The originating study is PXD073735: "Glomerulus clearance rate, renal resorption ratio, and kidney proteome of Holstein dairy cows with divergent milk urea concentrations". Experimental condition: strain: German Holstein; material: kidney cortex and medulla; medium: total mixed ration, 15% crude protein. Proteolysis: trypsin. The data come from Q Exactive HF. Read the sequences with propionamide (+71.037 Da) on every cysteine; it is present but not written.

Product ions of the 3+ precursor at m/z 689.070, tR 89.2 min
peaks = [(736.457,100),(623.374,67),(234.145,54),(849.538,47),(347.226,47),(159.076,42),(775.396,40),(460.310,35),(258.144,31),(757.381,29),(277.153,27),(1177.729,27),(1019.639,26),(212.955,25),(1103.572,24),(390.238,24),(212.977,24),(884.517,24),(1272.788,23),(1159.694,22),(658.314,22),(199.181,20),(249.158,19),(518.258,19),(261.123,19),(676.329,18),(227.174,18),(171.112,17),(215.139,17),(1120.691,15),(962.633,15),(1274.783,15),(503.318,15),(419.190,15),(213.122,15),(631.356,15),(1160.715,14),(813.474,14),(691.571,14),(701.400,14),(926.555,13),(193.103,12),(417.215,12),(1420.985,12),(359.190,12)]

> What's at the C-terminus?
K = lysine.

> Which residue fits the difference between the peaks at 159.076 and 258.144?
The spacing comes out at 99.068. That corresponds to valine (V), residue mass 99.068.

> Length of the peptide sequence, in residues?
20 amino acid residues.

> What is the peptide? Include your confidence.
TGVTGPYVLGTGLILYLLSK - secure

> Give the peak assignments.
b2 159.076 | int(LG) 171.112 | int(LI-CO) 199.181 | int(LI) 227.174 | y2 234.145 | int(LY-CO) 249.158 | b3 258.144 | int(PY) 261.123 | int(LY) 277.153 | y3 347.226 | b4 359.190 | int(ILY) 390.238 | int(GPYV) 417.215 | int(TGPY) 419.190 | y4 460.310 | int(LILY) 503.318 | y5 623.374 | b7-H2O 658.314 | b7 676.329 | y6 736.457 | b8-H2O 757.381 | b8 775.396 | y7 849.538 | y8 962.633 | y9 1019.639 | b12 1103.572 | y10 1120.691 | y11-H2O 1159.694 | y11 1177.729 | y12-H2O 1272.788

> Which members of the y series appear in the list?
y2, y3, y4, y5, y6, y7, y8, y9, y10 and y11.

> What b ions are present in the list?
b2, b3, b4, b7, b8 and b12.

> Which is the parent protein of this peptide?
ATP synthase peripheral stalk subunit b, mitochondrial (ATP5PB, P13619), residues 71 to 90.

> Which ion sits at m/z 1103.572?
The peak at m/z 1103.572 is b12: the first 12 residues (TGVTGPYVLGTG), charge 1+.